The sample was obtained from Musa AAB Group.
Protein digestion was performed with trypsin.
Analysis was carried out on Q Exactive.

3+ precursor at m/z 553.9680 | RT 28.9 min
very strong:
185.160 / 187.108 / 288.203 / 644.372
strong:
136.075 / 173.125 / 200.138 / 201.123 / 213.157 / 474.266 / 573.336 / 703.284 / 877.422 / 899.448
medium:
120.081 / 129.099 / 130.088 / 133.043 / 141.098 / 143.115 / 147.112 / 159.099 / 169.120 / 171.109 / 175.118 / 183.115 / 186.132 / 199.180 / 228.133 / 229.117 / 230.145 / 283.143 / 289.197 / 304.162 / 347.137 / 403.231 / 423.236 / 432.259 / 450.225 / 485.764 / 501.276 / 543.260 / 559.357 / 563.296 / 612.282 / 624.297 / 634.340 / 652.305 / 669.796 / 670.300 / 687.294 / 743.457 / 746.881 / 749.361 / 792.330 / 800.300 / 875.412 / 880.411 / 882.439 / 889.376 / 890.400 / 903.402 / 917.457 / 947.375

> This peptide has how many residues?
Length: 16 residues.

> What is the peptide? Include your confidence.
{"VLDKDSTGTVAVADLR": 0.99}

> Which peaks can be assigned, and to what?
288.20 -> y2, 644.37 -> y6, 573.34 -> y5, 474.27 -> y4, 213.16 -> b2, 899.45 -> b9-H2O, 175.12 -> y1, 917.46 -> b9, 403.23 -> y3, 450.23 -> b9-H2O++

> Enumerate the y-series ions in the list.
y1, y2, y3, y4, y5 and y6.